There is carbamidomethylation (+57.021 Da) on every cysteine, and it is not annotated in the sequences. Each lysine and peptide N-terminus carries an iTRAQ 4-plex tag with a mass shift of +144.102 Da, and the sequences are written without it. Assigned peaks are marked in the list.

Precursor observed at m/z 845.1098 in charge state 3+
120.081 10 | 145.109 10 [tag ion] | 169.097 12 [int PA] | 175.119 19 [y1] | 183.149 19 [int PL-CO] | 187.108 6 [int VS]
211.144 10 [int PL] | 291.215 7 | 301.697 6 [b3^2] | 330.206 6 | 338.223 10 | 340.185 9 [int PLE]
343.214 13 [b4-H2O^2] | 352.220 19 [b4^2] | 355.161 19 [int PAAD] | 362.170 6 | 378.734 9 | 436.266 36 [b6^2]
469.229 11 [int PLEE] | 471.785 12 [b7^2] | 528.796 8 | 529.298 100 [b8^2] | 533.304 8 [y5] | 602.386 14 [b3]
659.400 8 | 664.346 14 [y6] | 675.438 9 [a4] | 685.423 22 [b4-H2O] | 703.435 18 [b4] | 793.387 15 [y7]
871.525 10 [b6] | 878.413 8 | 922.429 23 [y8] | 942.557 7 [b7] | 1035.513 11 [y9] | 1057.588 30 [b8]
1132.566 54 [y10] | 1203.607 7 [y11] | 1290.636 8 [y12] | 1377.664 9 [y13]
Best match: KANTPAADVSSAPLEEMASSLR (confidence 99%)
Mods: only the fixed ones
Share of listed intensity explained: 89%
Backbone bonds with an ion: 15 of 21
Source protein: Inactive serine protease 39 (Prss39, O70169)
Protein positions: 311-332
Observed mass: 2532.308 Da
Order not shown by the fragments: K1-N3, P5-A6, A18-L21

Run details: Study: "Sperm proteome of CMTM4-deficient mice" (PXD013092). The sample was obtained from Mus musculus. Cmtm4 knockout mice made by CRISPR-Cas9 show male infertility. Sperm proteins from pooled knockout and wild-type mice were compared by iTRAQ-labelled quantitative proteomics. Sample conditions: material: sperm; itraq mix: Cmtm4 knockout and wild type. Protease for the digest: trypsin. MS instrument: Q Exactive.